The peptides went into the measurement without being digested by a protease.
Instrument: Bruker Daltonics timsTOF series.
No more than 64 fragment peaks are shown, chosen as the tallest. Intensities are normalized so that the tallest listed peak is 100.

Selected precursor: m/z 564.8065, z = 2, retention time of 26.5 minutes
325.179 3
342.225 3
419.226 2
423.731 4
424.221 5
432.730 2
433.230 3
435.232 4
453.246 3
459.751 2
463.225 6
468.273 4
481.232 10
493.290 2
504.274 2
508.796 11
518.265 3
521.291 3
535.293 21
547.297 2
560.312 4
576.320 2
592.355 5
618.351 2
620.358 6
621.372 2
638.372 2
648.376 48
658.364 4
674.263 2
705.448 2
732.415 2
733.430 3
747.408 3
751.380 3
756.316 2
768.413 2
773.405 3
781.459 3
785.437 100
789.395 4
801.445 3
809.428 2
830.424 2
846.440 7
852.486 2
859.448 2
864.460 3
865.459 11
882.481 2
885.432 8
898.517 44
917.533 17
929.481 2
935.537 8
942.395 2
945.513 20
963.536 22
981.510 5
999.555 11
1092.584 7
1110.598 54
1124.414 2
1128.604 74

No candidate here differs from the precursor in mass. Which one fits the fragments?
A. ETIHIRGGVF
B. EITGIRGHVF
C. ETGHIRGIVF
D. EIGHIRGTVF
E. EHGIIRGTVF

Which one? A, ETIHIRGGVF. Ion matches (b and y): 9 for A, 5 for B, 6 for C, 4 for D and 4 for E.

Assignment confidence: very strong, 99%
Fragment ions: 535.29 y5, 648.38 y6, 785.44 y7, 898.52 y8, 999.56 y9, 481.23 b4, 864.46 b8, 432.73 b8++, 963.54 b9, 518.27 y5-NH3, 768.41 y7-NH3, 463.23 b4-H2O, 576.32 b5-H2O, 732.42 b6-H2O, 846.44 b8-H2O, 423.73 b8-H2O++, 424.22 b8-NH3++, 945.51 b9-H2O, 453.25 a4, 935.54 a9, 1128.60 p